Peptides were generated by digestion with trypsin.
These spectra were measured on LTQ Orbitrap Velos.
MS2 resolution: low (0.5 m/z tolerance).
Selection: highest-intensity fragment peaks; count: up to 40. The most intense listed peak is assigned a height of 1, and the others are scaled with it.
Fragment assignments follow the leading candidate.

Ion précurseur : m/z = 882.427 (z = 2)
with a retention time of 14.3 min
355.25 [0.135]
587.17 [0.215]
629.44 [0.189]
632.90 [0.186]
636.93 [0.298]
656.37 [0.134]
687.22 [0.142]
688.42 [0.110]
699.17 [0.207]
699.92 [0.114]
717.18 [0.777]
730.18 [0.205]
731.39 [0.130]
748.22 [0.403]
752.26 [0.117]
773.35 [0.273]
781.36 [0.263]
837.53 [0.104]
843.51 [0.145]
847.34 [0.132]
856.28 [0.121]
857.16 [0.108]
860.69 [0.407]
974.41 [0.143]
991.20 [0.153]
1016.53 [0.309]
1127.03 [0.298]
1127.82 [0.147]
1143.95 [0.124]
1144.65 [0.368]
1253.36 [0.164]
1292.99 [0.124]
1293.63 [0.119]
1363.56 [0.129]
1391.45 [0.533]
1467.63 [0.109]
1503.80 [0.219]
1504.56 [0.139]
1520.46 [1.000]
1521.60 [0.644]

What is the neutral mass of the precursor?
1762.839 Da, the result of (m/z minus 1.00728) times 2.

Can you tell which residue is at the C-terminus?
K, that is, lysine.

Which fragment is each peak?
* 1520.46 = b13
* 717.18 = y12++
* 1521.60 = b13 iso1
* 1391.45 = b12
* 748.22 = b6
* 1144.65 = y10
* 1016.53 = y9
* 636.93 = y11++
* 773.35 = y7
* 781.36 = y13++
* 730.18 = b6-H2O
* 991.20 = b8
* 974.41 = b8-NH3
* 355.25 = y3-H2O
* 1363.56 = a12

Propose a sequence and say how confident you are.
TTEC(+57.02)KQNESTIVEPK
Chance of being right: 99%